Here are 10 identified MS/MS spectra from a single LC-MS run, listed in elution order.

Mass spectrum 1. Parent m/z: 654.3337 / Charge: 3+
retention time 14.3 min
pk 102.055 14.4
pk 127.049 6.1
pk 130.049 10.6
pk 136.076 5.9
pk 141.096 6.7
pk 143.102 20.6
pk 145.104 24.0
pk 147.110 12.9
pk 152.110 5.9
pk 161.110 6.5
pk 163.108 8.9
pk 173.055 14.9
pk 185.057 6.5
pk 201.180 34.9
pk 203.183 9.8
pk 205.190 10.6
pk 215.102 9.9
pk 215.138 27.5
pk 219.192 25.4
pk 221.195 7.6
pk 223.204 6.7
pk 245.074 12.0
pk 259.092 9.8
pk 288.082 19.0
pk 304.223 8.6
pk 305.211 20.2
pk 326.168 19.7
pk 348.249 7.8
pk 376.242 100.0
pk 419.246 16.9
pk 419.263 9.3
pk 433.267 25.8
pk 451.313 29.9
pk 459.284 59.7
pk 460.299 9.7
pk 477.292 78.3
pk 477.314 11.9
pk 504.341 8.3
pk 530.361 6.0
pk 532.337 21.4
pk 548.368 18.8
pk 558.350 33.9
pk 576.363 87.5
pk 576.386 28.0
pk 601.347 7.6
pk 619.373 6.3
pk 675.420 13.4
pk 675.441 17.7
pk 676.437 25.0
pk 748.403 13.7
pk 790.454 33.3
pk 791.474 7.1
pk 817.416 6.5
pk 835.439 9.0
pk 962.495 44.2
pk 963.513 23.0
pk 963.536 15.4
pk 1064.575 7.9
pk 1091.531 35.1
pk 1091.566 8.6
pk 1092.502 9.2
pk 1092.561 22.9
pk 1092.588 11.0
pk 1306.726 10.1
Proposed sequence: (itraq8)-NLSESMSDDNLK(itraq8), probability 90%
Molecular formula: C67[13C]14H137N21[15N]2O30S | Mass error: -12.2 ppm | Bonds covered: 6 of 11
Interpreted peaks: 102.055 [immonium E] | 305.211 [cleaved tag] | 419.263 [b1] | 451.313 [y1] | 504.341 [a2] | 532.337 [b2] | 601.347 [b3-H2O] | 619.373 [b3] | 748.403 [b4] | 817.416 [b5-H2O] | 835.439 [b5]

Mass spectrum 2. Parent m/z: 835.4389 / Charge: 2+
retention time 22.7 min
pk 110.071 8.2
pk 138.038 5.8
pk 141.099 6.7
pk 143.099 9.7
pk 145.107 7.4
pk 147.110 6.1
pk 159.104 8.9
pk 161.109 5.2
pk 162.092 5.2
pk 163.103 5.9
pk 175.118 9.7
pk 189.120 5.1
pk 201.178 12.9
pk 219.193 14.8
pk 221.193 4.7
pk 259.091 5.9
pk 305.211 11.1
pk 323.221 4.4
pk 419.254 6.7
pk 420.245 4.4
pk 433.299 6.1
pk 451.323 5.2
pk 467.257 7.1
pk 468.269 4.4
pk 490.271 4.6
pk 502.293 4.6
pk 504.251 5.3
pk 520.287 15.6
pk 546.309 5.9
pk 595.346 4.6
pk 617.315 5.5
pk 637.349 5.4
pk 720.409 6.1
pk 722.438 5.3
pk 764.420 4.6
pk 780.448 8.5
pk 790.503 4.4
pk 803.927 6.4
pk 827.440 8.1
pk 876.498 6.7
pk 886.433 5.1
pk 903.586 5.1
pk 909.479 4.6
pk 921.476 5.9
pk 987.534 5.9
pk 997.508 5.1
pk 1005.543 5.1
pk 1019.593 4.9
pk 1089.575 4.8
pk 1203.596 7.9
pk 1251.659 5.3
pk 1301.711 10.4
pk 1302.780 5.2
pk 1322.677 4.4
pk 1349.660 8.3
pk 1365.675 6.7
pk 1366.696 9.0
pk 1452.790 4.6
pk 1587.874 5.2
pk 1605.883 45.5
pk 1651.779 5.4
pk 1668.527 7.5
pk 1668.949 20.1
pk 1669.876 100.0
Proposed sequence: (itraq8)-NM(ox)VESLGVPTFR, probability 90%
Molecular formula: C66[13C]7H120N19[15N]O22S | Mass error: -10.7 ppm | Bonds covered: 5 of 11
Interpreted peaks: 175.118 [y1] | 305.211 [cleaved tag] | 419.254 [b1] | 502.293 [b2-CH4SO] | 520.287 [y4] | 617.315 [y11-H2O²⁺] | 876.498 [y8] | 987.534 [y9-H2O] | 1005.543 [y9] | 1251.659 [y11]

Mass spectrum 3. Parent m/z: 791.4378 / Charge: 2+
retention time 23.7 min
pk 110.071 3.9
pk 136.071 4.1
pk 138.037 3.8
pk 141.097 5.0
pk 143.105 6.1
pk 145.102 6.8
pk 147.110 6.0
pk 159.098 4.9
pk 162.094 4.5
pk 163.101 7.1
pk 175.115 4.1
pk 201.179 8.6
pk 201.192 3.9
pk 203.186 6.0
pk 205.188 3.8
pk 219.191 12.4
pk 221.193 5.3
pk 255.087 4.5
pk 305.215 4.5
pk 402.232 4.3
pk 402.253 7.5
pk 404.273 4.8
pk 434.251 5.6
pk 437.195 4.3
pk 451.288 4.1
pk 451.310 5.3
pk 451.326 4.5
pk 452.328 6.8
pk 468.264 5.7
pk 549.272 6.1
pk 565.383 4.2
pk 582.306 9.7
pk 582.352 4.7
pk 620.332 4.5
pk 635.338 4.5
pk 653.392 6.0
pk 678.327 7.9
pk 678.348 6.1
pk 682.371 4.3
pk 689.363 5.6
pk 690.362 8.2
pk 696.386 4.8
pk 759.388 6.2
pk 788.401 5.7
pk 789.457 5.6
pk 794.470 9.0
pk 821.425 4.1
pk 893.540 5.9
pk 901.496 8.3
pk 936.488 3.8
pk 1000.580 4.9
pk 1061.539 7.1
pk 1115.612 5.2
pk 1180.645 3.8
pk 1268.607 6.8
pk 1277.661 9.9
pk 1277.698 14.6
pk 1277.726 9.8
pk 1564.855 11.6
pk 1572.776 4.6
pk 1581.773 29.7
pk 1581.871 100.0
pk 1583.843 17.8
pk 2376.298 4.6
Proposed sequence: (itraq8)-YNVLVATDVAGR, probability 90%
Molecular formula: C63[13C]7H116N19[15N]O21 | Mass error: -13.8 ppm | Bonds covered: 5 of 11
Interpreted peaks: 305.215 [cleaved tag] | 402.253 [y4] | 653.392 [a3] | 689.363 [y7] | 794.470 [b4] | 893.540 [b5] | 901.496 [y9] | 1000.580 [y10] | 1180.645 [b8]

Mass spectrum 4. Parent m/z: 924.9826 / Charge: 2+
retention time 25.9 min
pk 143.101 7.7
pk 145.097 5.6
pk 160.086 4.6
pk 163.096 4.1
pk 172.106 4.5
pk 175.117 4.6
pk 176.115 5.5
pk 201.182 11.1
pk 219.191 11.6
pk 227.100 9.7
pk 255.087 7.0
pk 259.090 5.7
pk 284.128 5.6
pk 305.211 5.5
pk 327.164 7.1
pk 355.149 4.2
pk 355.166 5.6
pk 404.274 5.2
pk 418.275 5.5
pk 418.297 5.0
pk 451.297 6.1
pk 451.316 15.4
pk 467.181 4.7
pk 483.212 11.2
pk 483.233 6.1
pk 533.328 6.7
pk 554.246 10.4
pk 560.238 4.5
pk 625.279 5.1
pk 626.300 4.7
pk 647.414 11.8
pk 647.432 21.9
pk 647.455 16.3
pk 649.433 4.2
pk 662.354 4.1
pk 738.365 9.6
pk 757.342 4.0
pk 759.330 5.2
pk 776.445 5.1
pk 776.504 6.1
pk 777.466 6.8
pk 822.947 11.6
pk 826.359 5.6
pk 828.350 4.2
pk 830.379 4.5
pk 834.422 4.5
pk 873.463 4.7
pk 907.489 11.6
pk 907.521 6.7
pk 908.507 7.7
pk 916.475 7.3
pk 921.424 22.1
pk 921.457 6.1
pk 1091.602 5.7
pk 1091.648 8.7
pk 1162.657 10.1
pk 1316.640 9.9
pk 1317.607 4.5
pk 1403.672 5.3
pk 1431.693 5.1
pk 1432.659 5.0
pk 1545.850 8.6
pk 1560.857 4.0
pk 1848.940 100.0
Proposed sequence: (itraq8)-LDEGNIQEAESALR, probability 90%
Molecular formula: C70[13C]7H129N22[15N]O29 | Mass error: -1.4 ppm | Bonds covered: 5 of 13
Interpreted peaks: 175.117 [y1] | 305.211 [cleaved tag] | 418.297 [b1] | 533.328 [b2] | 662.354 [b3] | 916.475 [precursor-NH3²⁺] | 1316.640 [y12] | 1403.672 [b10] | 1431.693 [y13]

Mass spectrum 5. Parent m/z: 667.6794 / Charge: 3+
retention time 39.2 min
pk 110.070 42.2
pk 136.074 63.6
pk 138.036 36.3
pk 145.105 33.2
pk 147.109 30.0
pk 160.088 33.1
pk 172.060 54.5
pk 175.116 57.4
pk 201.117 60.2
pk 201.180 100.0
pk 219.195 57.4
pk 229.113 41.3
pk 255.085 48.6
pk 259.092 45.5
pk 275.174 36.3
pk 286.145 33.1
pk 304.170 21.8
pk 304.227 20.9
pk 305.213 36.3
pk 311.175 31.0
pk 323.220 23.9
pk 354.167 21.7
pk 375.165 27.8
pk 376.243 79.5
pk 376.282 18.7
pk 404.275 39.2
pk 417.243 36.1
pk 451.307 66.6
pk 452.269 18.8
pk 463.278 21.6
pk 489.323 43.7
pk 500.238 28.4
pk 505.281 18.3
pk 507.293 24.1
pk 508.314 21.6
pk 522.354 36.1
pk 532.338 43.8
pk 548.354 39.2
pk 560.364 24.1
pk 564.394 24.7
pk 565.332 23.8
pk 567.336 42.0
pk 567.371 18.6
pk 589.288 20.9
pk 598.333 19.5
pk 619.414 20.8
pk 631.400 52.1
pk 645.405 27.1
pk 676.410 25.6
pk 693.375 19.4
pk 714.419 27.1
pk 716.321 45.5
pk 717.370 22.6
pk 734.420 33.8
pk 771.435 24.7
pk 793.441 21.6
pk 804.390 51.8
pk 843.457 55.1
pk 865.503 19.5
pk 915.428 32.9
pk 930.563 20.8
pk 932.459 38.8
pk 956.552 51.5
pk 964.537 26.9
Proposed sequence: (itraq8)-VYFELIQSQGDIER, probability 99%
Molecular formula: C83[13C]7H141N22[15N]O28 | Mass error: -17.9 ppm | Bonds covered: 10 of 13
Interpreted peaks: 136.074 [immonium Y] | 175.116 [y1] | 286.145 [y2-H2O] | 305.213 [cleaved tag] | 376.282 [a1] | 404.275 [b1] | 417.243 [y3] | 567.336 [b2] | 589.288 [y5] | 714.419 [b3] | 804.390 [y7] | 843.457 [b4] | 915.428 [y8-NH3] | 932.459 [y8] | 956.552 [b5]

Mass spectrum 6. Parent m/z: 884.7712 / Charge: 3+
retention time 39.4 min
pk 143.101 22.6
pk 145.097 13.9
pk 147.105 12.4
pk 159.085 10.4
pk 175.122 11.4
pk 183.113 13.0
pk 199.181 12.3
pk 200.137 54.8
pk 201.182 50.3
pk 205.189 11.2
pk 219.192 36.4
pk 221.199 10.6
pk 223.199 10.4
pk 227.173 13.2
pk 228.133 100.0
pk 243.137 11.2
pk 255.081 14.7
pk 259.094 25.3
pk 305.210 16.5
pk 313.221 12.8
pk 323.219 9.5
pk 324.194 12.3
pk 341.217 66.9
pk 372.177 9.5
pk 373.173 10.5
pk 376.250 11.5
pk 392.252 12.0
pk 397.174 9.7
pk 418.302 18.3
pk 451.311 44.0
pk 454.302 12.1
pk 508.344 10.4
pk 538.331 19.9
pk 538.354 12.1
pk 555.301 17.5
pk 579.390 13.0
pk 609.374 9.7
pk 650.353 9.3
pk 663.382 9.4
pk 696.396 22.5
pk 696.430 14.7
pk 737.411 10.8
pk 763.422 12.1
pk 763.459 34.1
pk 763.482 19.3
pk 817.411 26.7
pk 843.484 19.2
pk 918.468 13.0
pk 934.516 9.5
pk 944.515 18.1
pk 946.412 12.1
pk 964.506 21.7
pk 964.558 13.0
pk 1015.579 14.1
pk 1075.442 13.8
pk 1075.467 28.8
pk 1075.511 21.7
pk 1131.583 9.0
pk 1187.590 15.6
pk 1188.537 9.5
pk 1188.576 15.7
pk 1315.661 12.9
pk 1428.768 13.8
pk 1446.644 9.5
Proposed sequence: (itraq8)-SYFDEELEELENSPSAGK(itraq8), probability 90%
Molecular formula: C102[13C]14H178N26[15N]2O42 | Mass error: -5.5 ppm | Bonds covered: 8 of 17
Interpreted peaks: 392.252 [b1] | 451.311 [y1] | 508.344 [y2] | 555.301 [b2] | 763.459 [y5] | 817.411 [b4] | 918.468 [y14²⁺] | 1188.576 [b7] | 1446.644 [b9]

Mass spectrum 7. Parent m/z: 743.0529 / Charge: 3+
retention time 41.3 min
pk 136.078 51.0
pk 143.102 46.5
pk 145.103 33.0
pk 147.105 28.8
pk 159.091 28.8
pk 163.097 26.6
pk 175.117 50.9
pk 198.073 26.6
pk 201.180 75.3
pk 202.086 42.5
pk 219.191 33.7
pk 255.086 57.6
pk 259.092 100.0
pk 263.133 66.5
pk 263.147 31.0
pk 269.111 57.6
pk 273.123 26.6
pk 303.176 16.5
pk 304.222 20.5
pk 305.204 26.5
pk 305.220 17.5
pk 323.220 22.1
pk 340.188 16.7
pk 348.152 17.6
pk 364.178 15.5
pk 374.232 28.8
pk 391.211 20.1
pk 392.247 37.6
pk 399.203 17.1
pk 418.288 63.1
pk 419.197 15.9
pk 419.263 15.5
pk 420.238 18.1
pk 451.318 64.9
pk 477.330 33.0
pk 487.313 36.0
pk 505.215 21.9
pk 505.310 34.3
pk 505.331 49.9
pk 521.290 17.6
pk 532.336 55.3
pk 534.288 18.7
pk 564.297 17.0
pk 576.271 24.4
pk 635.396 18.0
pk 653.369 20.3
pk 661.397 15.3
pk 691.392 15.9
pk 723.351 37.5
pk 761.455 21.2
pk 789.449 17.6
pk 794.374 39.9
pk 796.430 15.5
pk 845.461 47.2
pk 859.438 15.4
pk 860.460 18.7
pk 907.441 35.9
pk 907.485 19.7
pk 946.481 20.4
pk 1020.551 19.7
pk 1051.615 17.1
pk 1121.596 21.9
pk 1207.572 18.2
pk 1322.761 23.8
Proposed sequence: (itraq8)-LNPDDSFNIIAFNAESR, probability 90%
Molecular formula: C91[13C]7H151N26[15N]O32 | Mass error: +6.5 ppm | Bonds covered: 10 of 16
Interpreted peaks: 175.117 [y1] | 418.288 [b1] | 532.336 [b2] | 576.271 [y5] | 723.351 [y6] | 794.374 [y7] | 859.438 [b5] | 907.441 [y8] | 946.481 [b6] | 1020.551 [y9] | 1207.572 [b8]

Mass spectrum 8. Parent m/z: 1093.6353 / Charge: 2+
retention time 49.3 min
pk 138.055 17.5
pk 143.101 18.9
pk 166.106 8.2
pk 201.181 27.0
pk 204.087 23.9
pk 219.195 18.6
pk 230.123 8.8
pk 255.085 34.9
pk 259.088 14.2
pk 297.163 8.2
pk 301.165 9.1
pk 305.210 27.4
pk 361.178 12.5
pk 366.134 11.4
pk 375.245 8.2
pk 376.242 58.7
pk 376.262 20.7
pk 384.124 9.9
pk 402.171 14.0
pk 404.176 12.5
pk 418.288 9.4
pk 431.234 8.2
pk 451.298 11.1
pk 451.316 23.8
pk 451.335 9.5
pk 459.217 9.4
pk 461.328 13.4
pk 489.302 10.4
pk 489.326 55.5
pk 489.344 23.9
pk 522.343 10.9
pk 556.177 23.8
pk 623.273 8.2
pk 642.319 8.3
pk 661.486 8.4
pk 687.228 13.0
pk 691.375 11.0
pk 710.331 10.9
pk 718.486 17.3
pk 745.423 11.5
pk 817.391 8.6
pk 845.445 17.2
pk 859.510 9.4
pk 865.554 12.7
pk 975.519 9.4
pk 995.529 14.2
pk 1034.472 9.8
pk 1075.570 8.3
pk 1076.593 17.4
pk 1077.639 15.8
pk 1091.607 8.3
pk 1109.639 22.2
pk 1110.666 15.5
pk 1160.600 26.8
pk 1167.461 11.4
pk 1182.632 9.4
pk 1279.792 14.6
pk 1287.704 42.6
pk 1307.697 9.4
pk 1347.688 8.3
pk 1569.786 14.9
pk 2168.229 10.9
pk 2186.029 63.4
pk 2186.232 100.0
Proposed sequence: (itraq8)-AIPGTYGLPFFGPIK(itraq8), probability 99%
Molecular formula: C93[13C]14H164N22[15N]2O24 | Mass error: -9.2 ppm | Bonds covered: 7 of 14
Interpreted peaks: 376.242 [b1] | 451.316 [y1] | 489.326 [b2] | 718.486 [y4] | 865.554 [y5] | 1077.639 [b8] | 1279.792 [y9]

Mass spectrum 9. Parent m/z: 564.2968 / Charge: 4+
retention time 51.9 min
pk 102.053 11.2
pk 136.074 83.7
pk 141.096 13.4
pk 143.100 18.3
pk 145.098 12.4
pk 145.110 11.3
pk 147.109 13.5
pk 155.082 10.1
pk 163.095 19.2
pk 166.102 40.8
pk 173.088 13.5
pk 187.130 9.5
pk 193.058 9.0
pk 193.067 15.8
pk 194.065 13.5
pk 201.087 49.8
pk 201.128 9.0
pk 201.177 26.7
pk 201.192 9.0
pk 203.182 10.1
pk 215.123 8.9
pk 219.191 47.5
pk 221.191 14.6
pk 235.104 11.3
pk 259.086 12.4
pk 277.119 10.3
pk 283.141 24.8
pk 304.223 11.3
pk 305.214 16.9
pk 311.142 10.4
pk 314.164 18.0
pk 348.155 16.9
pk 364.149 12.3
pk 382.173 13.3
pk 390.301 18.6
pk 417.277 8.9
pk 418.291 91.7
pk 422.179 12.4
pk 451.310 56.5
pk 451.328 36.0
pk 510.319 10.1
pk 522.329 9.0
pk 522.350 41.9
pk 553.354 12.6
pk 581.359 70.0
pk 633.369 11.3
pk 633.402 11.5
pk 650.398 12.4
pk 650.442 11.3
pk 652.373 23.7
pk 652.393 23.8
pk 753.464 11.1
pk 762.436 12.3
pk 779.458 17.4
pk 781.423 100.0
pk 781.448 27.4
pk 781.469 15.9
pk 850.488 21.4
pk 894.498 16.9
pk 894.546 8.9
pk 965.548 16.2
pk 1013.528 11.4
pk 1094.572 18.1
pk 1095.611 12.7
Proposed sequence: (itraq8)-LYAEIAEFYAEQAK(itraq8), probability 99%
Molecular formula: C91[13C]14H160N22[15N]2O30 | Mass error: -24.9 ppm | Bonds covered: 10 of 13
Interpreted peaks: 102.053 [immonium E] | 136.074 [immonium Y] | 348.155 [internal-AEF] | 364.149 [internal-YAE] | 382.173 [internal-FYA] | 390.301 [a1] | 418.291 [b1] | 451.310 [y1] | 522.350 [y2] | 553.354 [a2] | 581.359 [b2] | 650.398 [y3] | 652.393 [b3] | 762.436 [y4-NH3] | 779.458 [y4] | 781.448 [b4] | 850.488 [y5] | 965.548 [b6]

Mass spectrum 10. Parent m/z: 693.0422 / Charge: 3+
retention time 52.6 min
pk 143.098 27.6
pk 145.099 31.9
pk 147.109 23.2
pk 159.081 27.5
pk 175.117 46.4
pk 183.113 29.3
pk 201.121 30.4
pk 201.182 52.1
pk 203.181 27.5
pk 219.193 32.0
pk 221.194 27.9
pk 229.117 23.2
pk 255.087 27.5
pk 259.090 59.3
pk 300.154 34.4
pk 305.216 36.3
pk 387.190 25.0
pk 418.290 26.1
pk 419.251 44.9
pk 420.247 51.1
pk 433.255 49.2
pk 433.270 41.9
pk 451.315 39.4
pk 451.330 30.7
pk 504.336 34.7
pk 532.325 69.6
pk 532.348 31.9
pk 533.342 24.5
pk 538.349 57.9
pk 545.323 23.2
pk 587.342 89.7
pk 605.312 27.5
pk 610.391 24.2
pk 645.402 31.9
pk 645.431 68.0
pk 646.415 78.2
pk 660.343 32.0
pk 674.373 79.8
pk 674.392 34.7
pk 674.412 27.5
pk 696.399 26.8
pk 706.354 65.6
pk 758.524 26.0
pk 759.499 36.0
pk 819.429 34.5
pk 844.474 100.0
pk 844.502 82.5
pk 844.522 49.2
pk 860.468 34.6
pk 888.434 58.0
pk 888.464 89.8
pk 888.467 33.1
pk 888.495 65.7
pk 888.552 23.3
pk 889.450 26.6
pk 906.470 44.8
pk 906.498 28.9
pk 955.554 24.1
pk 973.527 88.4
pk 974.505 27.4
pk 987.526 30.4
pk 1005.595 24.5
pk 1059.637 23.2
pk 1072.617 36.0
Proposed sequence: (itraq8)-QGDTLSVVEGISGELLR, probability 99%
Molecular formula: C82[13C]7H153N24[15N]O31 | Mass error: -15.5 ppm | Bonds covered: 11 of 16
Interpreted peaks: 175.117 [y1] | 300.154 [internal-EGI] | 433.270 [b1] | 587.342 [y5] | 605.312 [b3] | 674.392 [y6] | 706.354 [b4] | 819.429 [b5] | 844.502 [y8] | 888.467 [b6-H2O] | 889.450 [b6-NH3] | 906.470 [b6] | 973.527 [y9] | 987.526 [b7-H2O] | 1072.617 [y10]

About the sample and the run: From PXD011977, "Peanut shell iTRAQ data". Sample: Arachis hypogaea. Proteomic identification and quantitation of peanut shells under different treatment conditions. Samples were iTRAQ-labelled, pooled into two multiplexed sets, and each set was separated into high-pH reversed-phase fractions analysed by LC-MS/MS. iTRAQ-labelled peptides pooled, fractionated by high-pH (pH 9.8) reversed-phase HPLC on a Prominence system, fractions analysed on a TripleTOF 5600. The sample: run type: fraction series; material: shell; extract: high-pH reversed-phase peptide fraction; itraq channels: mixed treatment conditions. Protein cleavage by trypsin. Mass spectrometer: TripleTOF 5600.